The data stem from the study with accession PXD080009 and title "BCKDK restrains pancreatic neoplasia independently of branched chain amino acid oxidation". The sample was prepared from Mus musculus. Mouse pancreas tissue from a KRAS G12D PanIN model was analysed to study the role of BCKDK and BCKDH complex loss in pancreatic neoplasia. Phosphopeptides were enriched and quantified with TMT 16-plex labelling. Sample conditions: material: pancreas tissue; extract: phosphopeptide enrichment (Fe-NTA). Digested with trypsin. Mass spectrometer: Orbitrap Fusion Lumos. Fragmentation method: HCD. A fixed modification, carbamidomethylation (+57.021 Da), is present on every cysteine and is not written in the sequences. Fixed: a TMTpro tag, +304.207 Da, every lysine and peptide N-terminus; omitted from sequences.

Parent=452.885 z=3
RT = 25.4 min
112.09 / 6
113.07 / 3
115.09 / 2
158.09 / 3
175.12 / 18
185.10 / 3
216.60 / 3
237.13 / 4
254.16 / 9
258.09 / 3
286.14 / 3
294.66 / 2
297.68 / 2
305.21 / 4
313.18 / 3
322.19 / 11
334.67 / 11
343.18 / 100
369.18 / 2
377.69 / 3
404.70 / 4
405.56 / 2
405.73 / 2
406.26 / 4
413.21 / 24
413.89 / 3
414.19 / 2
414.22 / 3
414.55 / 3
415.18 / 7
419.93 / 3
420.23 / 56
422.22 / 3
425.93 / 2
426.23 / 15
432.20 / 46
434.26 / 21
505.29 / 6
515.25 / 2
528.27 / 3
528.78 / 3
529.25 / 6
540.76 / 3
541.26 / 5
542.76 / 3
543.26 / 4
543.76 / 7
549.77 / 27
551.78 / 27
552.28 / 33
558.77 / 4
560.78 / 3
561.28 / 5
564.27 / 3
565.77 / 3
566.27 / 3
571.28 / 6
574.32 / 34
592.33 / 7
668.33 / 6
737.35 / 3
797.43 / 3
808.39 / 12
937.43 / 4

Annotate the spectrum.
175.12 [y1] | 432.20 [y3] | 216.60 [y3²⁺] | 294.66 [y4²⁺] | 343.18 [y5²⁺] | 434.26 [b1] | 505.29 [b2] | 158.09 [y1-NH3] | 414.19 [y3-H2O] | 415.18 [y3-NH3] | 571.28 [y4-NH3] | 286.14 [y4-NH3²⁺] | 668.33 [y5-NH3] | 334.67 [y5-NH3²⁺] | 377.69 [y6-H3PO4²⁺] | 413.21 [y7-H3PO4²⁺] | 574.32 [b3-H3PO4] | 406.26 [a1] | 420.23 [prec-H3PO4³⁺] | 254.16 [int. PR] | 258.09 [int. PC] | 112.09 [immonium R-NH3] | 305.21 [intact tag]

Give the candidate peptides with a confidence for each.
- EAS(ph)PRPCR, confident

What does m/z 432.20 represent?
Assignment for m/z 432.20: y3, i.e. the last 3 residues (PCR), charge 1+.